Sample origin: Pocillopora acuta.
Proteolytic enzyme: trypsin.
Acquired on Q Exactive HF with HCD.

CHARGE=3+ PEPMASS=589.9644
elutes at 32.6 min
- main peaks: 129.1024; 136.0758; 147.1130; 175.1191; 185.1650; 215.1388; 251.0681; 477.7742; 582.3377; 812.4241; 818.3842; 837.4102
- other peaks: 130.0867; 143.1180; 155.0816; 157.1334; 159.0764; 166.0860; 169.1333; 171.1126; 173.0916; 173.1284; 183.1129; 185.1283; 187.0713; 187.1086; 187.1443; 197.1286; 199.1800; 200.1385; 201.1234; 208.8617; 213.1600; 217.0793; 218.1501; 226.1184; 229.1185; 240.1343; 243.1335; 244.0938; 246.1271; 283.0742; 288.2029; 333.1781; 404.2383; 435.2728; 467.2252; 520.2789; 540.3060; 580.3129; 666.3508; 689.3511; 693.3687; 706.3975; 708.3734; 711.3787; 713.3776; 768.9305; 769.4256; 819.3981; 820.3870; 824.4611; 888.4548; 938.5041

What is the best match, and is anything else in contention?
LTHDLQEIEDQLDAK
Estimated confidence: 99%
Close rivals: none found

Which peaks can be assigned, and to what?
y1-H2O 129.1024
y7 818.3842
y1 147.1130
b7 837.4102
b2 215.1388
y2-NH3 201.1234
b2-H2O 197.1286
a2 187.1443
y6 689.3511
y1-NH3 130.0867
b7-H2O 819.3981
b6 708.3734
y2 218.1501
b5 580.3129
b4 467.2252
b7-NH3 820.3870
y3 333.1781
y2-H2O 200.1385

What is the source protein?
Tropomyosin (pdam_00000814, A0A3M6TVI2, Pocillopora damicornis), residues 46 to 60 (shared; other genes: 1).